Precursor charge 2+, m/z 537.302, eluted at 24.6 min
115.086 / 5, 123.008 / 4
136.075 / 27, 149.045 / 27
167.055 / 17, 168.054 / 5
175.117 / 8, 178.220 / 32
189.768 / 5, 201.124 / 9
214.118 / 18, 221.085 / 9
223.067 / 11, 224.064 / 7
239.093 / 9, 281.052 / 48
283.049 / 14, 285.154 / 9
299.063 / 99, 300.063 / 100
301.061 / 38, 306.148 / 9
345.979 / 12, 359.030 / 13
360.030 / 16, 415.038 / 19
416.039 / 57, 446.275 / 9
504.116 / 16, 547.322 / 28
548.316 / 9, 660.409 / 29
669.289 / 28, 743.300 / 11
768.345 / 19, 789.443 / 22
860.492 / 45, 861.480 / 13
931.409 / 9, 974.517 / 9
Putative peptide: VNAELTASLR
Probability correct: 0.99
Lower-ranked matches: -
Monoisotopic mass: 1072.5877 Da; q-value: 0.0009; Neutral mass: 1072.589 Da
Fragment ions: 175.117 -> y1, 214.118 -> b2, 285.154 -> b3, 446.275 -> y4, 547.322 -> y5, 660.409 -> y6, 789.443 -> y7, 860.492 -> y8, 974.517 -> y9

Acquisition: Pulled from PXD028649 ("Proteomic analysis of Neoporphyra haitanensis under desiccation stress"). The sample was taken from Pyropia haitanensis. For digestion, trypsin was used. The peptide ions were fragmented by HCD; the mass spectrometer was Orbitrap Fusion Lumos.